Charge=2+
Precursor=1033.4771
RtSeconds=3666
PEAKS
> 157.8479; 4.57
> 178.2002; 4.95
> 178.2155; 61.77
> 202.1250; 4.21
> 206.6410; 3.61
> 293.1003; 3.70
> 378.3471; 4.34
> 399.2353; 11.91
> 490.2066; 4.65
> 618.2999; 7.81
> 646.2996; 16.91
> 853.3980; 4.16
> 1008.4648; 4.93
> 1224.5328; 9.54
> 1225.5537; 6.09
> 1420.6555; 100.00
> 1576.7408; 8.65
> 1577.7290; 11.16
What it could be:
* SC(cam)K(gg)GVPVSEAEC(cam)TAMGLR: 60%
Annotated peaks:
m/z 399.2353: int. K(gg)GV
m/z 490.2066: b3
m/z 618.2999: a5
m/z 646.2996: b5
m/z 1008.4648: y9
m/z 1224.5328: y11
m/z 1420.6555: y13
m/z 1576.7408: y15

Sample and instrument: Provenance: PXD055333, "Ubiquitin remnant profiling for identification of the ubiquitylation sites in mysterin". The sample was sourced from Homo sapiens. Sample conditions: strain: HEK293T; material: cells; genotype: mysterin RING finger mutant (H4014N) overexpression; extract: K-ε-GG ubiquitin remnant peptide enrichment. Proteins were proteolysed with trypsin. Instrument and fragmentation method: Orbitrap Fusion Lumos, HCD.